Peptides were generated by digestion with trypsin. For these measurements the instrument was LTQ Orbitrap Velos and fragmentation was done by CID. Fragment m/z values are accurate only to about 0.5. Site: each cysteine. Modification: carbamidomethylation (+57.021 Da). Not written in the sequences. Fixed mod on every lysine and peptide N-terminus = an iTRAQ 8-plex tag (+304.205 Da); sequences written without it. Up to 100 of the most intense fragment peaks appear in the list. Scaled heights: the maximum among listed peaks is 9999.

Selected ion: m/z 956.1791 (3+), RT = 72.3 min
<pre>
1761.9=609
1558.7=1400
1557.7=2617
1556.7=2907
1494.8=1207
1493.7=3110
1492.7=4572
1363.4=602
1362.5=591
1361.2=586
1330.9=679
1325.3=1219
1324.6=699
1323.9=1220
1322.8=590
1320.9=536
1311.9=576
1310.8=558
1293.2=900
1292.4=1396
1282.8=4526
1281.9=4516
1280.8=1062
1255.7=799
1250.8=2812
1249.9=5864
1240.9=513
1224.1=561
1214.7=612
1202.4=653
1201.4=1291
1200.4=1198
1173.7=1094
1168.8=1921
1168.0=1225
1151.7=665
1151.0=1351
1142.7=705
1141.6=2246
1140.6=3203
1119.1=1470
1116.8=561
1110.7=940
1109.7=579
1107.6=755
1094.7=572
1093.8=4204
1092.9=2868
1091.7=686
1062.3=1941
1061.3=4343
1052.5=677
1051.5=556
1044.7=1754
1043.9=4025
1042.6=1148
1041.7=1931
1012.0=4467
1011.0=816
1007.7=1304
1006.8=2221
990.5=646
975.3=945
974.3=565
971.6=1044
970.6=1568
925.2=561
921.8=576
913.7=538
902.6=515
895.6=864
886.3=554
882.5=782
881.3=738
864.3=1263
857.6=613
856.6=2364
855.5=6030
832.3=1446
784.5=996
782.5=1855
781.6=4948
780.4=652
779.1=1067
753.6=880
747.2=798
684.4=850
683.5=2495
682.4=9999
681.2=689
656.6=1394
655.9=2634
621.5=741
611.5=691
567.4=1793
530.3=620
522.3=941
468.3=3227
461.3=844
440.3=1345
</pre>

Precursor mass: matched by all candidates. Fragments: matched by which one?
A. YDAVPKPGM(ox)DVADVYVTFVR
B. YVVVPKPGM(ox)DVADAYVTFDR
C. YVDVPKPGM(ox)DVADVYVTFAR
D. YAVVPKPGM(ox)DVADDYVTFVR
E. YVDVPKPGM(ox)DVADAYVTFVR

Option: E; peptide: YVDVPKPGM(ox)DVADAYVTFVR. Ion types: b and y; matched: 11 for A, 6 for B, 20 for C, 9 for D and 24 for E.

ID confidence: 99%
Interpreted peaks: 440.3 a1+, 468.3 b1+, 522.3 y4+, 567.4 b2+, 621.5 y5+, 655.9 b6++, 682.4 b3+, 683.5 b3+ isotope, 779.1 y14++, 781.6 b4+, 782.5 b4+ isotope, 784.5 y6+, 855.5 y7+, 856.6 y7+ isotope, 864.3 b10++, 913.7 b11++, 970.6 y8+, 971.6 y8+ isotope, 1006.8 b13++, 1041.7 y9+, 1042.6 y9+ isotope, 1043.9 y16++, 1092.9 y17++, 1140.6 y10+, 1141.6 y10+ isotope, 1151.0 y18++, 1200.4 y19++, 1214.7 b17-H2O++, 1255.7 y11+, 1282.8 a6+, 1310.8 b6+, 1311.9 b6+ isotope, 1556.7 y14+, 1557.7 y14+ isotope